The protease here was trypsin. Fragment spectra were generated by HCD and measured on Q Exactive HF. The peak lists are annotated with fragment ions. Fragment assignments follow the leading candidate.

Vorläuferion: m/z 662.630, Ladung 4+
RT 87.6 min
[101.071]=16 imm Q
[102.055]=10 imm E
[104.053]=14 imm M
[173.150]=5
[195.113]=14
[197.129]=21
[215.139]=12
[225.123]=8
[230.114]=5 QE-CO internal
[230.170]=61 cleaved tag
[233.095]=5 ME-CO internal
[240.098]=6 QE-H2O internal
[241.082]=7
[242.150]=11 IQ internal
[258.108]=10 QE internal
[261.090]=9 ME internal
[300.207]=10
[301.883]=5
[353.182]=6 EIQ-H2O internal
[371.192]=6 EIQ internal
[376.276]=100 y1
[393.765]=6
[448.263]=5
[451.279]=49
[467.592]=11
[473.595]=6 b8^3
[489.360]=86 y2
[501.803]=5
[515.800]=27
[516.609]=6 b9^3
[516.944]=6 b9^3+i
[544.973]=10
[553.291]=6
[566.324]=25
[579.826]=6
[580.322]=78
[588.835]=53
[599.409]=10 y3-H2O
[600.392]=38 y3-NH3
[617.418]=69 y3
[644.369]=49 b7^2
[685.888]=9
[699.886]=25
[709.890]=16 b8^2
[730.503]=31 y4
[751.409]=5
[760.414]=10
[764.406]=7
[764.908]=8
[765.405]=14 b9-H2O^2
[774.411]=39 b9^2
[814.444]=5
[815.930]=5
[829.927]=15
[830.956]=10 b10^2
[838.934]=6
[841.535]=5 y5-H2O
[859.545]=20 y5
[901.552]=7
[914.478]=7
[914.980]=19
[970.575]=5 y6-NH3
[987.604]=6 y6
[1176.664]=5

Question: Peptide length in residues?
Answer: Residues: 16.

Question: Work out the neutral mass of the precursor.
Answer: That works out to 2646.491 Da: (m/z − 1.00728) × 4.

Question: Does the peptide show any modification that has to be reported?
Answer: Yes, it carries a TMT 6/10/11-plex tag on K3, a TMT 6/10/11-plex tag on K7 and a TMT 6/10/11-plex tag on K16.

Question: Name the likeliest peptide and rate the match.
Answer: AQK[+229.1629]DEEK[+229.1629]MEIQEIQLK[+229.1629]
Est. probability: 99%

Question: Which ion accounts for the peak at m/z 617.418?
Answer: The signal at m/z 617.418 corresponds to y3, namely the last 3 residues (QLK), charge 1+.

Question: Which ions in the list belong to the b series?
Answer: b7, b8, b9 and b10.